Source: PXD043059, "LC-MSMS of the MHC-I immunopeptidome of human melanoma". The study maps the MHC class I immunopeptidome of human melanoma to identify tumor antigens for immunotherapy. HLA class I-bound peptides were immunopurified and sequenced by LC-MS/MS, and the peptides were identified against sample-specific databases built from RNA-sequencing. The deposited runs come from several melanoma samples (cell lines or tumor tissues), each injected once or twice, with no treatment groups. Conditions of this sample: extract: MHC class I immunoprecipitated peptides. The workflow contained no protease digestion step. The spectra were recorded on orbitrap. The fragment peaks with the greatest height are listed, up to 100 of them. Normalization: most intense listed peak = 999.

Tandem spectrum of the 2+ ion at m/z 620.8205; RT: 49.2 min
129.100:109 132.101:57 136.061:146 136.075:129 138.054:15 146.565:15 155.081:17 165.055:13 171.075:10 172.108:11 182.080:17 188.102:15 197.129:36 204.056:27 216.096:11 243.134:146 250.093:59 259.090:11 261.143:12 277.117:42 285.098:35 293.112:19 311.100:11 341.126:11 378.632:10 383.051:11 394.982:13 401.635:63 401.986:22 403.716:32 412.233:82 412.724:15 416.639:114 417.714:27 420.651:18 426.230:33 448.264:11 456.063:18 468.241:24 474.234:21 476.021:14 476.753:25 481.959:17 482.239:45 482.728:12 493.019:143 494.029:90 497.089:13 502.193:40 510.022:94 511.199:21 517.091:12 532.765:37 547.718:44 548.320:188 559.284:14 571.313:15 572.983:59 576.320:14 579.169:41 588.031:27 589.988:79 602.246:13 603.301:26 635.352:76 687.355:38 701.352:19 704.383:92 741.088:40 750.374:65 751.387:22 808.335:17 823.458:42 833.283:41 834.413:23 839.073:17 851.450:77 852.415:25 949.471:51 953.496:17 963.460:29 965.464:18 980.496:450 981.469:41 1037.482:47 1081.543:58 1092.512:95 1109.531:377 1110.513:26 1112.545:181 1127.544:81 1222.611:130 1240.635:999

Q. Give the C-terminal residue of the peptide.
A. L/I = leucine or isoleucine.

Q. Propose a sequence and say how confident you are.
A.
#1 KYRQQFEEL [99%]

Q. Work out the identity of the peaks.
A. y1 132.101 | y2 261.143 | y7 949.471 | y8 1112.545 | b3 448.264 | b4 576.320 | b5 704.383 | b6 851.450 | b6 2+ 426.230 | b7 980.496 | b8 1109.531 | y2-H2O 243.134 | b5-NH3 687.355 | b6-NH3 834.413 | b6-NH3 2+ 417.714 | b7-NH3 963.460 | b7-NH3 2+ 482.239 | b8-NH3 1092.512 | a6 823.458 | a8 1081.543 | prec 1240.635 | imm Y 136.075

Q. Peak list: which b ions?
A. b3, b4, b5, b6, b7 and b8.